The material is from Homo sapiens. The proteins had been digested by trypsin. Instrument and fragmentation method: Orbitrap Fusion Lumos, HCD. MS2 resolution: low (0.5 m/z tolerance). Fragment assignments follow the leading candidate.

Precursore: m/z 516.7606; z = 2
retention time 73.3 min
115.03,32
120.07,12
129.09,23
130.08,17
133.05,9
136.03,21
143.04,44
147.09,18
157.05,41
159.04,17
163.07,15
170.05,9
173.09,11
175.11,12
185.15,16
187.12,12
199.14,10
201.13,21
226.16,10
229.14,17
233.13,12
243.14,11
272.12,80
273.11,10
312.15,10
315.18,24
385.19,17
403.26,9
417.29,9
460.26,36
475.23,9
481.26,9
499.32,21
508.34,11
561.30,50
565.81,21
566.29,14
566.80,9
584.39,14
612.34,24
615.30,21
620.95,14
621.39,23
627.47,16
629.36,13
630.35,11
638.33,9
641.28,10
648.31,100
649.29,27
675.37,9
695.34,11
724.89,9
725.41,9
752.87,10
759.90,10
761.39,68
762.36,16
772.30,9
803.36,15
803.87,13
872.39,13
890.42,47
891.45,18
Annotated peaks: 175.11 = y1+, 403.26 = y3+, 460.26 = y4+, 561.30 = y5+, 648.31 = y6+, 761.39 = y7+, 890.42 = y8+, 143.04 = b1+, 385.19 = b3+, 157.05 = y1-H2O+, 872.39 = y8-H2O+, 612.34 = b6-H2O+, 115.03 = a1+, 272.12 = y2+ or b2+, 649.29 = y6+ 13C, 762.36 = y7+ 13C, 891.45 = y8+ 13C
Possible peptides: {"[Carbamyl]-VELSTGMPR": 0.90}
Share of listed intensity explained: 50% | Bonds covered: 7 of 8 | Protein: Serine/arginine-rich splicing factor 7 (SRSF7, Q16629) | Precursor neutral mass: 1031.507 Da | Residues the ladder does not order: M7-P8